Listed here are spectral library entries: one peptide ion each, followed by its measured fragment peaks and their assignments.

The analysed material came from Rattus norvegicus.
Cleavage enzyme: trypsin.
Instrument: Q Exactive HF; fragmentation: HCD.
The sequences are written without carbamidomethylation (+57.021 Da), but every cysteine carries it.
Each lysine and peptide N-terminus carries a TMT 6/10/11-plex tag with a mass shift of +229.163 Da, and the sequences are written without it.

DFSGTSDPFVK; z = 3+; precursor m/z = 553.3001
1020.50 20.0
949.52 7.4
939.43 39.6 "b7+"
923.44 6.5
921.41 4.4 "b7-H2O+"
906.41 6.0
846.43 5.2
833.47 6.7
824.40 5.9 "b6+"
811.46 10.8
806.39 5.9 "b6-H2O+"
795.38 100.0
778.37 5.7
747.37 22.3
739.46 3.6
737.37 7.4 "b5+"
720.50 2.6
720.36 15.5
719.47 20.8 "y4+"
719.36 3.2 "b5-H2O+"
709.37 2.6
698.33 6.6
675.34 3.6
660.34 5.1
648.40 26.3
636.43 70.7
636.32 11.6 "b4+"
633.34 4.3
622.41 24.7 "y3+"
620.40 3.1
610.42 4.2
608.44 20.5
599.26 15.5
582.24 3.6
579.30 7.9 "b3+"
576.39 2.9
546.29 3.5
537.36 3.1
525.32 2.6
519.29 3.1
502.74 3.4
502.24 3.1
492.27 5.8 "b2+"
489.36 4.8
485.33 17.8
480.81 3.2
475.35 50.8 "y2+"
463.31 7.6
453.22 3.3
452.21 2.7
440.31 18.8
440.24 3.0
439.23 3.2
433.30 3.6
414.29 5.5
398.20 6.4
387.27 10.5
376.33 3.9
376.28 52.7 "y1+"
367.23 8.6
360.24 11.8 "y4++"
357.16 3.1
346.19 5.4
345.20 8.4 "b1+"
343.26 86.8
342.25 3.7
329.24 4.0
315.26 14.4
304.29 5.1
301.21 2.8
294.18 12.4
288.20 6.6
269.19 5.2
266.19 5.2
248.18 7.2
245.13 11.8
230.17 31.2 "tag ion"
229.17 2.5
226.12 57.7
220.66 23.5
217.13 18.2
216.92 7.5
216.89 2.5
206.66 9.5
198.12 15.9
197.13 3.5
195.11 3.8
185.09 3.5
175.16 2.5
175.12 31.0
169.13 9.0
158.09 4.5
136.08 42.0
120.08 16.3 "F immonium"
116.07 5.1
115.10 3.6
115.09 36.6
110.07 11.2
102.06 4.4
101.07 4.3
Confidence: 99%